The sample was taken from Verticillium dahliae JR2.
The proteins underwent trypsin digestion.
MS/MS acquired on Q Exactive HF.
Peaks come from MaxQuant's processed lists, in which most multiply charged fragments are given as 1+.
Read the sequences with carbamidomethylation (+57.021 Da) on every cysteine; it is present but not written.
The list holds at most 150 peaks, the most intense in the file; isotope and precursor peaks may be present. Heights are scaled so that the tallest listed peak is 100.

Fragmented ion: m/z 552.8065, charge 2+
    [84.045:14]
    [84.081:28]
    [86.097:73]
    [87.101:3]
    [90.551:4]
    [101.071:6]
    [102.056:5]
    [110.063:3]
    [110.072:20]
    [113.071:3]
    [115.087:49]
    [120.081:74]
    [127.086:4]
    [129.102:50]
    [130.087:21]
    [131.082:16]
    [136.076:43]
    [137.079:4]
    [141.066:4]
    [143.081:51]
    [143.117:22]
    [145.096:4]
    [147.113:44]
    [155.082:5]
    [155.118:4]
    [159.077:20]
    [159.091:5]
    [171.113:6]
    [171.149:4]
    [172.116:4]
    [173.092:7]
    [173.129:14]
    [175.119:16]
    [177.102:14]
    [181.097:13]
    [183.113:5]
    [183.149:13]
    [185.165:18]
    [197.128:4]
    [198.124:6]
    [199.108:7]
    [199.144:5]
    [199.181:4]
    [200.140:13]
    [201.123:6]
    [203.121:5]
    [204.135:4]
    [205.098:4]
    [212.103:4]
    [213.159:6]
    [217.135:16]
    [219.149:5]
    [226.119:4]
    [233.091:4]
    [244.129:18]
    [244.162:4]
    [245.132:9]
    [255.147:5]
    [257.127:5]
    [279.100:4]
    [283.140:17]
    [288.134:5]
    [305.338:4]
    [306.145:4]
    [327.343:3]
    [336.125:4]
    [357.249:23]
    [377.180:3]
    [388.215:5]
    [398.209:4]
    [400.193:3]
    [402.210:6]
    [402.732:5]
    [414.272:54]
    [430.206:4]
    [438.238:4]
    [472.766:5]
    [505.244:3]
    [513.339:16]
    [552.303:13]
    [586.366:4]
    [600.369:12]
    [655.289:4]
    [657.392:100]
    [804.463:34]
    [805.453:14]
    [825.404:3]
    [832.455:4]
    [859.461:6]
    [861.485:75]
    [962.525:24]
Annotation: 657.39: y7 | 861.49: y9 | 120.08: F immonium | 86.10: L/I immonium | 414.27: y4 | 143.08: b2 | 129.10: y1-H2O | 115.09: a2 | 147.11: y1 | 804.46: y8 | 84.08: K-NH3 immonium | 962.53: y10 | 357.25: y3 | 130.09: y1-NH3 | 159.08: internal TG | 244.13: b3 | 283.14: b4-H2O | 513.34: y5 | 131.08: internal TG-CO | 177.10: internal GF-CO | 600.37: y6 | 173.09: internal AT | 472.77: y10-H2O++ | 155.08: internal GP | 288.13: internal TGF-H2O | 402.73: y8++ | 226.12: b3-H2O | 205.10: internal GF | 430.21: b5-H2O | 141.07: internal TG-H2O | 306.15: internal TGF | 127.09: internal GP-CO | 145.10: internal AT-CO | 87.10: L/I immonium 13C | 505.24: b6 | 377.18: internal ATGF
Top hit: AATGFGSVGPIK 99%
Modifications: none
Formula: C50H81N13O15
Calculated mass: 1103.5975 Da
Intensity explained: 68%
Bonds covered: 9 of 11
Protein: Arf-GAP domain-containing protein (BJF96_g3403, A0A2J8D7M0)
Position in protein: 356-367
Precursor neutral mass: 1103.598 Da
Stretches of unproven order: P10-I11